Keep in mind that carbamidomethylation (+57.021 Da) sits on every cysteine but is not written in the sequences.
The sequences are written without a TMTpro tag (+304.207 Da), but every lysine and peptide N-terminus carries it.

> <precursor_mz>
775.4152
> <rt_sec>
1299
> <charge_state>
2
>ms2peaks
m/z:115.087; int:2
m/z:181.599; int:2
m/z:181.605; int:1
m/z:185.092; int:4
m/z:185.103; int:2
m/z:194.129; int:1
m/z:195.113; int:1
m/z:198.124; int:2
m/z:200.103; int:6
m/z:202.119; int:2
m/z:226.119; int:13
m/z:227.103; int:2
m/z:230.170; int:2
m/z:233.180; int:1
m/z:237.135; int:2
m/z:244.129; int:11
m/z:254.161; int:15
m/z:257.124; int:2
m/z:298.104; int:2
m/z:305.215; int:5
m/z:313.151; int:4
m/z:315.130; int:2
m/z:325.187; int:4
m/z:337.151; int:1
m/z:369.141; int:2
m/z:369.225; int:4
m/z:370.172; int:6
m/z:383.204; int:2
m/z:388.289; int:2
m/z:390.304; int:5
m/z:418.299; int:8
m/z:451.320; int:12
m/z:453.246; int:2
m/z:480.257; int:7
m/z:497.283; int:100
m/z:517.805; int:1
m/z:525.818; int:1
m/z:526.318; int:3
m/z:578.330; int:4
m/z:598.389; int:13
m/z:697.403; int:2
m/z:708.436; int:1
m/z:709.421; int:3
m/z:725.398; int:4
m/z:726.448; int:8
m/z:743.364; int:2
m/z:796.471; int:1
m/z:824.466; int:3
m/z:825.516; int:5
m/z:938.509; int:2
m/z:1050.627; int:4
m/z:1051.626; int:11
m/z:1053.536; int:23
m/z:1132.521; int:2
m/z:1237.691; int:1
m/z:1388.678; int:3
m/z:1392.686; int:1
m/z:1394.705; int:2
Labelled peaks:
497.283 → y4
1053.536 → b6
254.161 → internal PR
226.119 → y2-H2O
244.129 → y2
418.299 → b1
480.257 → y4-NH3
390.304 → a1
305.215 → intact tag
725.398 → b3
578.330 → b2
824.466 → b4
938.509 → b5
697.403 → a3
227.103 → y2-NH3
383.204 → y3-NH3
1132.521 → y9
796.471 → a4
Likeliest peptide: ICFVNDPRPQ [strong]
Modified residues: only the fixed ones
Formula: C62[13C]7H109N17[15N]2O19S
Error: +7.4 ppm
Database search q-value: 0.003
From protein: Bleomycin hydrolase (Blmh, Q8R016)
Location: 268-277
Species: Mus musculus
Measured neutral mass: 1548.816 Da
Cleavage: one end was not made by the enzyme
Order not shown by the fragments: P7-R8, P9-Q10

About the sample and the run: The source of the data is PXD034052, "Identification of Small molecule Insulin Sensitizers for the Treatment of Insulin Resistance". Biological source: Mus musculus. Experimental condition: multiplex: pooled TMTpro-16plex channels of mixed experimental conditions. Protein digestion was performed with trypsin. Acquired on Orbitrap Eclipse with HCD.